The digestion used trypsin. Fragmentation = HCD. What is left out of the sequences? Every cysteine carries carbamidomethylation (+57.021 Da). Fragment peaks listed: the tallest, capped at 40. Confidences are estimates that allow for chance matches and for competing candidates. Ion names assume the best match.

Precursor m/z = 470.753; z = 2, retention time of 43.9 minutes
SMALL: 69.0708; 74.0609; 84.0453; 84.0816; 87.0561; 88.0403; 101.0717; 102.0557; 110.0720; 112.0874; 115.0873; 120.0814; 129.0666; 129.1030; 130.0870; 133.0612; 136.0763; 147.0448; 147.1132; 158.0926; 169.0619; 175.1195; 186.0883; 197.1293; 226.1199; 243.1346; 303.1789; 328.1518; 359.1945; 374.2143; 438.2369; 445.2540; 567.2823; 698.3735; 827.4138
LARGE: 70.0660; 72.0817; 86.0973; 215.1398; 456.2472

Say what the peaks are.
70.07 = imm(P) | 84.05 = imm(E-H2O) | 84.08 = imm(K-NH3) | 86.10 = imm(L/I) | 88.04 = imm(D) | 102.06 = imm(E) | 129.10 = y1-H2O | 130.09 = y1-NH3 | 147.11 = y1 | 215.14 = a2 | 243.13 = b2 | 359.19 = y3 | 438.24 = y4-H2O | 456.25 = y4 | 567.28 = y5-H2O | 698.37 = y6 | 827.41 = y7

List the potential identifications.
IELEPPDK [99%]

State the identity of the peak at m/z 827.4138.
The ion y7 accounts for m/z 827.4138: the last 7 residues (ELEPPDK), charge 1+.

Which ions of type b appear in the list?
b2.